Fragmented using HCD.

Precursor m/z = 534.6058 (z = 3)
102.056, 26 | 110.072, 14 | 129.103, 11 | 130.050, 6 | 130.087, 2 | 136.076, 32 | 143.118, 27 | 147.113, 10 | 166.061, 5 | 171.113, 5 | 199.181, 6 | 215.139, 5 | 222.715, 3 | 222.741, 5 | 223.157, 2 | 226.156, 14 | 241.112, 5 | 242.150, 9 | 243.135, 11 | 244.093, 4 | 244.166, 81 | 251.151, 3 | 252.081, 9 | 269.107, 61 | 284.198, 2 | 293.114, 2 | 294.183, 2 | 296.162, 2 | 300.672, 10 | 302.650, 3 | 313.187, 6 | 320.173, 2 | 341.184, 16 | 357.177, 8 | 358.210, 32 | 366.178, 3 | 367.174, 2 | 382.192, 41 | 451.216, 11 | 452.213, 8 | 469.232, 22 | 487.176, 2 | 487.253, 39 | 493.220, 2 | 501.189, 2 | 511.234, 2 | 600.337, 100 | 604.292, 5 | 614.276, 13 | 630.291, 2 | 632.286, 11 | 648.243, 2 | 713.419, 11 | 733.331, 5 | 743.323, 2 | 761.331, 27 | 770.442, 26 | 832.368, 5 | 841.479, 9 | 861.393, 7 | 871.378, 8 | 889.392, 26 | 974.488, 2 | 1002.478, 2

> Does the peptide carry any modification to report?
No modifications to list.

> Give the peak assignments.
147.113: y1, 244.166: y2, 358.210: y3, 487.253: y4, 600.337: y5, 300.672: y5++, 713.419: y6, 770.442: y7, 841.479: y8, 269.107: b2, 382.192: b3, 632.286: b5, 761.331: b6, 832.368: b7, 889.392: b8, 1002.478: b9, 129.103: y1-H2O, 130.087: y1-NH3, 226.156: y2-H2O, 341.184: y3-NH3, 451.216: b4-H2O, 614.276: b5-H2O, 743.323: b6-H2O, 871.378: b8-H2O, 241.112: a2, 604.292: a5, 733.331: a6, 861.393: a8, 143.118: int(GI-CO), 171.113: int(GI), 215.139: int(LE-CO), 223.157: int(HI-CO), 242.150: int(AGI), 243.135: int(LE), 244.093: int(EN), 251.151: int(HI), 284.198: int(GIL), 293.114: int(YE), 357.177: int(LEN), 102.056: imm. E, 110.072: imm. H, 136.076: imm. Y

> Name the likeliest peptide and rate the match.
MHISYEAGILENPK, 99%